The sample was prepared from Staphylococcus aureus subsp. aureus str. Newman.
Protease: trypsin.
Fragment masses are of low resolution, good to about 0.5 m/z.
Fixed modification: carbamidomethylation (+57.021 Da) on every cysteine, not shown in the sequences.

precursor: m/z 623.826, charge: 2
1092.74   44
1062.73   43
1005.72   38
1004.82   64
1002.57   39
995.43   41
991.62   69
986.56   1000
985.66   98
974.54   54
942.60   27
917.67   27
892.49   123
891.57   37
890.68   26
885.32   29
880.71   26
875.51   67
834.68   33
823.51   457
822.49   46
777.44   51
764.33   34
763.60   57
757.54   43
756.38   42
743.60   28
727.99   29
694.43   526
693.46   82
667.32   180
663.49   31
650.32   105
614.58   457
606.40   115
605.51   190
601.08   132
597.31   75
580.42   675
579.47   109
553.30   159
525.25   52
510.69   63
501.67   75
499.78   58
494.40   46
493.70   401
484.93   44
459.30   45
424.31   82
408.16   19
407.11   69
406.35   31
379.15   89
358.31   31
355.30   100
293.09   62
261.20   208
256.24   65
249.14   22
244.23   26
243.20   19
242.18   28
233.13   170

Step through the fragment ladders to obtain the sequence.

A precursor at m/z 623.826 with charge 2+ means a neutral mass of 1245.637 Da.

Reading from the C-terminal end, the y series starts at water plus a proton (19.018):
y ion 256.24: +237.22 = an open gap
y ion 355.30: +99.06 = V
y ion 580.42: +225.12 = a gap (could be K/Q + P, in either order)
y ion 694.43: +114.01 = N
y ion 823.51: +129.08 = E
y ion 986.56: +163.05 = Y
Remaining mass between the last y ion and MH+: 260.08 = a gap (could be E + M, or F + L/I, or L/I + M(+15.99), or P + Y, in either order)

From a start of one proton (1.007), the b ions read from the N-terminal end:
b2 261.20: +260.19 = a gap (could be E + M, or F + L/I, or L/I + M(+15.99), or P + Y, in either order)
b3 424.31: +163.11 = Y
b4 553.30: +128.99 = E
b5 667.32: +114.02 = N
b6 764.33: +97.01 = P
b7 892.49: +128.16 = K/Q
b8 991.62: +99.13 = V
b9 1062.73: +71.11 = A
Remainder from the last b ion to MH+ minus water: 165.90 = an open gap

Sequence with mass gaps: {260.19}YENP(K/Q)VA{165.90}.

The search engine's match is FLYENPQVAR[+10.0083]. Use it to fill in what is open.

FL accounts for the 260.19 gap (calc. 260.152).
R[+10.0083] accounts for the 165.90 gap (calc. 166.109).
Peptide mass: 1245.638 Da (calculated).

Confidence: high, 99%
Marked peaks: a2 at 233.13; b2-H2O at 243.20; y2 at 256.24; b2 at 261.20; y3 at 355.30; b3-H2O at 406.35; b3 at 424.31; y8²⁺ at 493.70; a4 at 525.25; b4 at 553.30; y5 at 580.42; prec-H2O²⁺ at 614.58; b5-NH3 at 650.32; b5 at 667.32; y6 at 694.43; b6 at 764.33; y7 at 823.51; b7-NH3 at 875.51; b7 at 892.49; b8-NH3 at 974.54; y8 at 986.56; b8 at 991.62; b9 at 1062.73